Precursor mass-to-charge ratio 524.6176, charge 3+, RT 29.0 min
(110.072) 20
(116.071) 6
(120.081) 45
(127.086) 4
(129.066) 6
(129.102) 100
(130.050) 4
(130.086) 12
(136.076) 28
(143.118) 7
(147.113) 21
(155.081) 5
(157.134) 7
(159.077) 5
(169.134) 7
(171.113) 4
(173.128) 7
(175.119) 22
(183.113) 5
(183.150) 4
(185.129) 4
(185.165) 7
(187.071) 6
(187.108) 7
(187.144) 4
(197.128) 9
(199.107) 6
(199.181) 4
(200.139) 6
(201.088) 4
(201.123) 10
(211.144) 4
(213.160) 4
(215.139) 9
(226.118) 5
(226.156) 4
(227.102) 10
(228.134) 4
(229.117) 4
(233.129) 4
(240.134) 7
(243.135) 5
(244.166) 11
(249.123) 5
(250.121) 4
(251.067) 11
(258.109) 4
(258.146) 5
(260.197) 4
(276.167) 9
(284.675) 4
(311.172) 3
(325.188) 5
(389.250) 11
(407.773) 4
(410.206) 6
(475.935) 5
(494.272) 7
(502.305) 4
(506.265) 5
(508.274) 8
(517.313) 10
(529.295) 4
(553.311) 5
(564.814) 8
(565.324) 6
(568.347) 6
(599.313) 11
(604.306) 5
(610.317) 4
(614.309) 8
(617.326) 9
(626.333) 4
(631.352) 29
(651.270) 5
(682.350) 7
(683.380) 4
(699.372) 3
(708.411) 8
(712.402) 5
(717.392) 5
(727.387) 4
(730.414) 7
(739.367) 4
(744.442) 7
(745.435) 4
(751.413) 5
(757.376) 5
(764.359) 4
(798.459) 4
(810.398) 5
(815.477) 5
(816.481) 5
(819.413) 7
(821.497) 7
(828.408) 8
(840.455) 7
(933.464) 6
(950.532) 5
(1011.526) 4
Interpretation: EKAELGEALNQITR (0.99)
Elemental formula: C66H114N20O24
Precursor mass error: -0.3 ppm
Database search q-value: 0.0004
Measured neutral mass: 1570.831 Da
Matched peaks:
y1 175.119
y2 276.167
y3 389.250
y4 517.313
y5 631.352
y6 744.442
y7 815.477
b2 258.146
b7 757.376
b8 828.408
b13^2 699.372
y7-17 798.459
b2-18 240.134
b3-18 311.172
b6-18 610.317
b7-18 739.367
b8-18 810.398
Apparently also in the isolation window: IRAEEIQIDVVER [z=3] - b5 599.313, y5 617.326, b6 712.402, y6 730.414, b7 840.455

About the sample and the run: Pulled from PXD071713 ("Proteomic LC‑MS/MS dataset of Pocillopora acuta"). The analysed material came from Pocillopora acuta. Pools of 10 larvae extracted with TFA and neutralised with Tris, reduced (TCEP), alkylated (chloroacetamide), trypsin-digested and C18-desalted. NanoLC on CSH C18 with a 45 min gradient, Q Exactive HF, positive ESI, Top20 DDA. Experimental condition: material: whole larvae (pool of 10); time: planula larva. Digestion was done with trypsin. MS/MS on Q Exactive HF, fragmentation by HCD.